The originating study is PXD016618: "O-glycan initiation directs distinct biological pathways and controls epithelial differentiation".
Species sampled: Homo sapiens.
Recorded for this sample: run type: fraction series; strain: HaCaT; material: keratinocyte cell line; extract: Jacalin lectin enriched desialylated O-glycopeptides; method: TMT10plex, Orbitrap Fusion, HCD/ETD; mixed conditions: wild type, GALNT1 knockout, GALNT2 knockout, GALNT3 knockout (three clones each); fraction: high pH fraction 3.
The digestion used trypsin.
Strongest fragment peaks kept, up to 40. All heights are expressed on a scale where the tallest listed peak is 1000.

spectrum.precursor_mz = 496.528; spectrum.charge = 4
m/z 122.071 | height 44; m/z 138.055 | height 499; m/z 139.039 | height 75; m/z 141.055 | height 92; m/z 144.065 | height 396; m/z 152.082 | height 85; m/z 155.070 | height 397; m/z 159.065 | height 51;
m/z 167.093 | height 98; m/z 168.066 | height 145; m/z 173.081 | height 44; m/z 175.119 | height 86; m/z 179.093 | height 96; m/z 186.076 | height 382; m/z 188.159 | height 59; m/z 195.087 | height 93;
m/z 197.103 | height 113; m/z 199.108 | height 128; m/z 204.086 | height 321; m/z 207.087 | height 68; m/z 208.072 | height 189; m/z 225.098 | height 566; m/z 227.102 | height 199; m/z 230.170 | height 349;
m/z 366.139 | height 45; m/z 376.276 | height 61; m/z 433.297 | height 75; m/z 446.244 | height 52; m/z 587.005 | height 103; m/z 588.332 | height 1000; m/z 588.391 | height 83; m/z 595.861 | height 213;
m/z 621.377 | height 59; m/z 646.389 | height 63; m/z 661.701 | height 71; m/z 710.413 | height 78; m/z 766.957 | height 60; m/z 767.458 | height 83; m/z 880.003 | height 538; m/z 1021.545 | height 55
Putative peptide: SHPELQTPK(+229.16)DSTGK(+229.16) (0.99)
Modifications: a TMT 6/10/11-plex tag on K9 and a TMT 6/10/11-plex tag on K14
Chemical formula: C80[13C]8H145N21[15N]2O28
Calculated mass: 1982.0838 Da
Cleavages seen: 8 of 13
Protein match: Trans-Golgi network integral membrane protein 2 (TGOLN2, O43493)
Order not fixed by the main ion series: S1-H2, P3-E4, P8-D10, S11-T12
Fragment assignments: a(2) = 197.103, b(2)-H2O = 207.087, b(2) = 225.098, intact tag = 230.170, y(1) = 376.276, y(2) = 433.297, y(12)+++ = 587.005, y(7)++ = 595.861, y(4) = 621.377, y(8)++ = 646.389, precursor+++ = 661.701, y(9)++ = 710.413, y(10)++ = 766.957, y(10)++ isotope = 767.458, y(12)++ = 880.003